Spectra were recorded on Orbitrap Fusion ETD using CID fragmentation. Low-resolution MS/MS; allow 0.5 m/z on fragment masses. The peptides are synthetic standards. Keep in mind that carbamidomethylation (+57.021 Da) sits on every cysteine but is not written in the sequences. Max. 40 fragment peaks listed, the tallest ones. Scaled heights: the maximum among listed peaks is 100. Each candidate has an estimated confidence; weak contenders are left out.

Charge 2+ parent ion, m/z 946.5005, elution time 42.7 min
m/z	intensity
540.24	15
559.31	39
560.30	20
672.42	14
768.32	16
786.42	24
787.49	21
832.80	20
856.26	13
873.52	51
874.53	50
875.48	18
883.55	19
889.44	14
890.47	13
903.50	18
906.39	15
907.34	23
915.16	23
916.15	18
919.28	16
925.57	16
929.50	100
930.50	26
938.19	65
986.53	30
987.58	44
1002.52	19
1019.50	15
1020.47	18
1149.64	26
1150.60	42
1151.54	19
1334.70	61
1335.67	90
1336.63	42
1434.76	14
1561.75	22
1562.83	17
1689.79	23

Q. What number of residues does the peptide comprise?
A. The peptide has 17 residues.

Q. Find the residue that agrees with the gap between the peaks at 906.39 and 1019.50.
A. A residue mass of 113.08, that of leucine or isoleucine (L/I), matches the observed gap of 113.11.

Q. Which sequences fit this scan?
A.
  VEETVGQYLSNINLQGK (prob. 90%)

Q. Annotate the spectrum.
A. 1334.70 -> y12; 873.52 -> y8; 559.31 -> y5; 986.53 -> y9; 1149.64 -> y10; 786.42 -> y7; 1002.52 -> b9-NH3; 1019.50 -> b9; 906.39 -> b8; 540.24 -> b5-H2O; 889.44 -> b8-NH3; 672.42 -> y6

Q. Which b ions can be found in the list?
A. b8 and b9.

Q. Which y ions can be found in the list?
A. y5, y6, y7, y8, y9, y10 and y12.

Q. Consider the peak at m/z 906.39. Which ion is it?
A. It is b8 at m/z 906.39: the first 8 residues (VEETVGQY), charge 1+.